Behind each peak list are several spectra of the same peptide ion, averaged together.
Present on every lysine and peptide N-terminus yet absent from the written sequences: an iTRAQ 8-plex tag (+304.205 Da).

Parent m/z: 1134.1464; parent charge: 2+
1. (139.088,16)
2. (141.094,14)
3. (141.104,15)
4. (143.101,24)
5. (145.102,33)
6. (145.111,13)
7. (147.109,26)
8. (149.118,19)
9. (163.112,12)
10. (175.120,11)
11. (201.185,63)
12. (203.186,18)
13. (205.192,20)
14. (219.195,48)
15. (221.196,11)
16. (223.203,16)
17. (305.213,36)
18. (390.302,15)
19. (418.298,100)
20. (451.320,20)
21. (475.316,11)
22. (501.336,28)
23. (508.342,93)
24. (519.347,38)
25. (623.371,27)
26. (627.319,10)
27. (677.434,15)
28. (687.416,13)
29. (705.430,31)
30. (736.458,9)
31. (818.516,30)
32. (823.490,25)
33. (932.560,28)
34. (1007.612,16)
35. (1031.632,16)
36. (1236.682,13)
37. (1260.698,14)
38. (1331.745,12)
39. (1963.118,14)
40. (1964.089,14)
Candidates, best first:
* LTWLNVNDALSIDGK (99%)
Modifications: only the fixed ones
Elemental formula: C88[13C]14H167N25[15N]2O30
Monoisotopic mass: 2266.2783 Da
Intensity explained: 59%
From protein: Inhibitor of vertebrate lysozyme (ivy, P0AD59)
Residues: 122-136
Fragment assignments:
451.320  y1
508.342  y2
623.371  y3
736.458  y4
823.490  y5
1007.612  y7
1236.682  y9
418.298  b1
519.347  b2
705.430  b3
818.516  b4
932.560  b5
1031.632  b6
1260.698  b8
1331.745  b9
501.336  b2-H2O
687.416  b3-H2O
390.302  a1
677.434  a3
305.213  whole tag

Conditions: The sample was taken from Escherichia coli. Fragmentation technique: HCD.